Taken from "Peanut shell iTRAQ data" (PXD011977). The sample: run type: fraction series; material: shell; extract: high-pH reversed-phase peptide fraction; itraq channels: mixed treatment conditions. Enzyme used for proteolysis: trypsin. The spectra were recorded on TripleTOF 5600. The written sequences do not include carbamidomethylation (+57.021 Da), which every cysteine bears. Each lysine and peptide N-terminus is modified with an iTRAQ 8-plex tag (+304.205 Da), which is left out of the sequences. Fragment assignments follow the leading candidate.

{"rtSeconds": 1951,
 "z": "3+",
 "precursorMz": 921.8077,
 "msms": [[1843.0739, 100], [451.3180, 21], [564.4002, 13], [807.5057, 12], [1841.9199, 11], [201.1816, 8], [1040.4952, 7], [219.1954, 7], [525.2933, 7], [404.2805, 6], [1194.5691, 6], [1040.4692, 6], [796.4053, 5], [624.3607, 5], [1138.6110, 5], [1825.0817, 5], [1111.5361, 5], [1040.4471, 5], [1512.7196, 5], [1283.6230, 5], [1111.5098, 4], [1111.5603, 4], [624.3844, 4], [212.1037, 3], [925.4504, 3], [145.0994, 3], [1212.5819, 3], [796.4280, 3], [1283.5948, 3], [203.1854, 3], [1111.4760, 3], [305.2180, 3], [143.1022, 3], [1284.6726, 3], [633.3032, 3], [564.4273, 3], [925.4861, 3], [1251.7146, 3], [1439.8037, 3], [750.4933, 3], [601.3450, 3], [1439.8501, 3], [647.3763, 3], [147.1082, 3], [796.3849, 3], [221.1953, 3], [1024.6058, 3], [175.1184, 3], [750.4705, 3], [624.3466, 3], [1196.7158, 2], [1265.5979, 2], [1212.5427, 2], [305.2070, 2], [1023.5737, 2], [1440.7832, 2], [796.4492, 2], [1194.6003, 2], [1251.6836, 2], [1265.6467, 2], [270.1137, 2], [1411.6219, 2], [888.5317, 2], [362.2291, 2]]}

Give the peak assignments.
- 451.3180: y1
- 564.4002: y2
- 750.4705: y3
- 807.5057: y4
- 1023.5737: y6
- 1138.6110: y7
- 1251.6836: y8
- 362.2291: b1
- 525.2933: b2
- 624.3607: b3
- 796.4053: b5
- 925.4504: b6
- 1040.4952: b7
- 1111.5098: b8
- 1212.5819: b9
- 1283.5948: b10
- 1512.7196: b12
- 1111.5361: y18-NH3++
- 1194.5691: b9-H2O
- 1265.5979: b10-H2O

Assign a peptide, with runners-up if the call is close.
GYVGDEDATAQTLDSEGWLK (prob. 0.99)

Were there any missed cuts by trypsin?
The peptide contains none.